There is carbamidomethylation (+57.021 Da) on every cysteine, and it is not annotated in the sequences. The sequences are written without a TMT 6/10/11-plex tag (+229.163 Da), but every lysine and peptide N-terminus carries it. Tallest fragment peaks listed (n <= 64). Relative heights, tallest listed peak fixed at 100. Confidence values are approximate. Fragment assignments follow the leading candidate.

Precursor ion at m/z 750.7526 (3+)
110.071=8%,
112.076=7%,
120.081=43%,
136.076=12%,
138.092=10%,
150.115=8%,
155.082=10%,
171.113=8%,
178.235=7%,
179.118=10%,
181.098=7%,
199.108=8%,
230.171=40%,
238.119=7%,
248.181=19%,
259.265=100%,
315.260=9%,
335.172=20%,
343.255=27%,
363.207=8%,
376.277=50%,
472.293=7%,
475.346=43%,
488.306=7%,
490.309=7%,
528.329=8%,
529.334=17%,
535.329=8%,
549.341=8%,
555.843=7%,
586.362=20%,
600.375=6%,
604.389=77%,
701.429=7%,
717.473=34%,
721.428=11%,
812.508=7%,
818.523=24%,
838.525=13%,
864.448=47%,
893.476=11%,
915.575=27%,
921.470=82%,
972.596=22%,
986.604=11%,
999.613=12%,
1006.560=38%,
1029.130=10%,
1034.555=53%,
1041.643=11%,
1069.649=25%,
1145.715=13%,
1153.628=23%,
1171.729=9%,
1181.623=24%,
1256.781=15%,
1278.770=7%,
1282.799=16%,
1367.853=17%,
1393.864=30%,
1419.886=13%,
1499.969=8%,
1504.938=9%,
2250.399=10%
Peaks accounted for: 376.28 [y1] | 475.35 [y2] | 604.39 [y3] | 717.47 [y4] | 818.52 [y5] | 915.58 [y6] | 972.60 [y7] | 1069.65 [y8] | 535.33 [y8(2+)] | 343.26 [b1] | 529.33 [b2] | 586.36 [b3] | 864.45 [b5] | 921.47 [b6] | 1034.56 [b7] | 1181.62 [b8] | 315.26 [a1] | 893.48 [a6] | 1006.56 [a7] | 1153.63 [a8] | 155.08 [int(PG)] | 171.11 [int(GL)] | 181.10 [int(PT-18)] | 199.11 [int(PT)] | 120.08 [imm F] | 136.08 [imm Y] | 230.17 [intact tag]
Proposed sequence: LWGYN(deam)GLFPGPTIEVK [0.98]
PTMs: deamidation on N5; Molecular formula: C103[13C]8H166N20[15N]2O27; Error: -6.3 ppm; Bond coverage: 14 of 15; Protein match: Laccase (cotA, P07788); Organism: Bacillus subtilis; Measured neutral mass: 2249.236 Da

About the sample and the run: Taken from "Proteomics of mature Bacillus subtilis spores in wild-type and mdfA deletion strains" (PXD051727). This one is from Bacillus subtilis PY79. The sample: strain: PY79; material: mature spores; extract: high pH reversed-phase peptide fraction; fraction: 7. Digestion of the proteins employed trypsin. The data come from Orbitrap Fusion.